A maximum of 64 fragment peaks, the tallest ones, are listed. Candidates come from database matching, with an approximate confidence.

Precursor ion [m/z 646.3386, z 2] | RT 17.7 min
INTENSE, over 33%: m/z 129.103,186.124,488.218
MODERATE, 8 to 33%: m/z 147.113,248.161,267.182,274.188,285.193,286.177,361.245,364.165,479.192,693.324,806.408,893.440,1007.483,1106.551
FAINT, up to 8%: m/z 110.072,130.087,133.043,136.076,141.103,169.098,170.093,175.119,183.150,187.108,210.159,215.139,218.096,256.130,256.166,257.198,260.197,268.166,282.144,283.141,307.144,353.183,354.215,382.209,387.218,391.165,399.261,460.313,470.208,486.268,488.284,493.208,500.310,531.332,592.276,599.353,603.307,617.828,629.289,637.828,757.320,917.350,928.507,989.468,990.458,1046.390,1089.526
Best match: GKVNSITLDGC[Carbamidomethyl]K (confidence 99%)
Modifications: carbamidomethylation on C11
Elemental formula: C53H94N16O19S
Theoretical neutral mass: 1290.6602 Da
Observed mass: 1290.663 Da
Explained peaks: {"y1-H2O": 129.103, "y1-NH3": 130.087, "Imm-C(cam)": 133.043, "y1": 147.113, "b2-NH3": 169.098, "b2": 186.124, "int(IT)": 215.139, "a3": 257.198, "b3-H2O": 267.182, "b3-NH3": 268.166, "b3": 285.193, "y2": 307.144, "y3": 364.165, "b4-NH3": 382.209, "y4": 479.192, "b5": 486.268, "y5": 592.276, "b6": 599.353, "y11²⁺": 617.828, "p-NH3²⁺": 637.828, "y6": 693.324, "y7": 806.408, "y8": 893.440, "b9": 928.507, "y9-H2O": 989.468, "y9-NH3": 990.458, "y9": 1007.483, "y10-NH3": 1089.526, "y10": 1106.551}

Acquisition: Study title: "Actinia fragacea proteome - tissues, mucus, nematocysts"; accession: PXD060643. The sample comes from Actinia fragacea. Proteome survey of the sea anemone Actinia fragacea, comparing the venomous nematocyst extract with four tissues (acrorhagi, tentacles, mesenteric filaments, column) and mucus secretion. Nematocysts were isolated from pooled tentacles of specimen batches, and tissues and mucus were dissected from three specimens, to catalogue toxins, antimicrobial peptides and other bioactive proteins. Recorded for this sample: extract: SDT buffer protein extract, trypsin digest. Digest: trypsin. Tandem mass spectra were obtained on Q Exactive HF by means of HCD fragmentation.